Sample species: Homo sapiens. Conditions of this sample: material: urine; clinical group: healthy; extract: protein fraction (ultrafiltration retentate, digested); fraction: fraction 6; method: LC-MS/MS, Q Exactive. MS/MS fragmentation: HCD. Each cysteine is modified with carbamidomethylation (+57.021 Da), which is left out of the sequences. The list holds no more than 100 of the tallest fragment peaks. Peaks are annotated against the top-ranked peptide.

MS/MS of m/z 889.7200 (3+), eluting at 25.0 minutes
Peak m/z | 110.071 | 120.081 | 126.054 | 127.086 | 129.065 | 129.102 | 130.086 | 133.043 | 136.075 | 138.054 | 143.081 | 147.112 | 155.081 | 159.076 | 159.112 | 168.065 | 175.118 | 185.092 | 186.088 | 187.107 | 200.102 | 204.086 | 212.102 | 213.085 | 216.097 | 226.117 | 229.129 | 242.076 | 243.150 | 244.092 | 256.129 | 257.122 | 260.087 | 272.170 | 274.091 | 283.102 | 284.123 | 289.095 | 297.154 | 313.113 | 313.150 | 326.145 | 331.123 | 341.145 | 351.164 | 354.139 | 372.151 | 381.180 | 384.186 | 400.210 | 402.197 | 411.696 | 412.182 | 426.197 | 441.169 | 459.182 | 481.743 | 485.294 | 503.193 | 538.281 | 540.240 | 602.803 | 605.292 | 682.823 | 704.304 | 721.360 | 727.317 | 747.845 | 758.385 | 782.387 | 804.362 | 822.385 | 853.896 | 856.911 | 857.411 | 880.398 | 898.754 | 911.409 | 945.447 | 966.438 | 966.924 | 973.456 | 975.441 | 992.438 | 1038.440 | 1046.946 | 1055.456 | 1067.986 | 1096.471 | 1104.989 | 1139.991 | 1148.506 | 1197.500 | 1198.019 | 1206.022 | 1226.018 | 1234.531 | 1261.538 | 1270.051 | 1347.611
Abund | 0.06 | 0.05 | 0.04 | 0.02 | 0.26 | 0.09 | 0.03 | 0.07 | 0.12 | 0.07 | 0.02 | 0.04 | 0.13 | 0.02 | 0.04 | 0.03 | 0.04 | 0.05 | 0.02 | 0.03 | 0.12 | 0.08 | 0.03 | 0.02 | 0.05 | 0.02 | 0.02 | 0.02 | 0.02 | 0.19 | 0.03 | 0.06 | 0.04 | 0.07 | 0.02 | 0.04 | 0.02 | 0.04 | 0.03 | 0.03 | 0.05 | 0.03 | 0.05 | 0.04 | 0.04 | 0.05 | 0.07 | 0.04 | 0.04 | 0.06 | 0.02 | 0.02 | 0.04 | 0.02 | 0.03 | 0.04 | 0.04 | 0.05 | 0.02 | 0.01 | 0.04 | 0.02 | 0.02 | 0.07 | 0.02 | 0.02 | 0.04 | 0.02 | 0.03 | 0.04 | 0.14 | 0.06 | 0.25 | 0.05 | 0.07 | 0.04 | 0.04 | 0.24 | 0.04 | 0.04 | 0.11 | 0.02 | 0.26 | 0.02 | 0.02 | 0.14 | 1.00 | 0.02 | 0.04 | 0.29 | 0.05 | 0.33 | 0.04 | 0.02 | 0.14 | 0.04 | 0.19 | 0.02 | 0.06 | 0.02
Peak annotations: [(175.118, "y1 +R"), (272.170, "y2 +P"), (485.294, "y4 +GR"), (243.150, "y4(2+)"), (400.210, "y7(2+) +GQE"), (481.743, "y8(2+) +Y"), (538.281, "y9(2+) +L"), (602.803, "y10(2+) +E"), (682.823, "y11(2+) +C"), (804.362, "y13(2+) +NE"), (853.896, "y14(2+) +V"), (911.409, "y15(2+) +D"), (975.441, "y16(2+) +Q"), (1055.456, "y17(2+) +C"), (1104.989, "y18(2+) +V"), (1148.506, "y19(2+) +S"), (1206.022, "y20(2+) +D"), (1234.531, "y21(2+) +G"), (1270.051, "y22(2+) +A"), (129.065, "b2 +GA"), (200.102, "b3 +A"), (257.122, "b4 +G"), (372.151, "b5 +D"), (459.182, "b6 +S"), (782.387, "y7-17"), (945.447, "y8-17"), (1347.611, "y11-17"), (966.438, "y16-18(2+)"), (966.924, "y16-17(2+)"), (1046.946, "y17-17(2+)"), (1096.471, "y18-17(2+)"), (1139.991, "y19-17(2+)"), (1197.500, "y20-17(2+)"), (1226.018, "y21-17(2+)"), (1261.538, "y22-17(2+)"), (354.139, "b5-18"), (441.169, "b6-18"), (540.240, "b7-18"), (229.129, "a4"), (143.081, "int AA"), (159.112, "int SV-28"), (186.088, "int GQ"), (187.107, "int SV"), (216.097, "int QD-28"), (242.076, "int GDS-18"), (244.092, "int QD"), (260.087, "int GDS"), (289.095, "int CQ"), (331.123, "int AGDS"), (503.193, "int VCQD"), (133.043, "C(cam) immonium"), (136.075, "Y immonium")]
Likeliest peptide: GAAGDSVCQDVNECELYGQEGRPR
Probability correct: 0.99
Molecular formula: C106H167N35O42S2 | Intensity explained: 75% | Backbone bonds with an ion: 18 of 23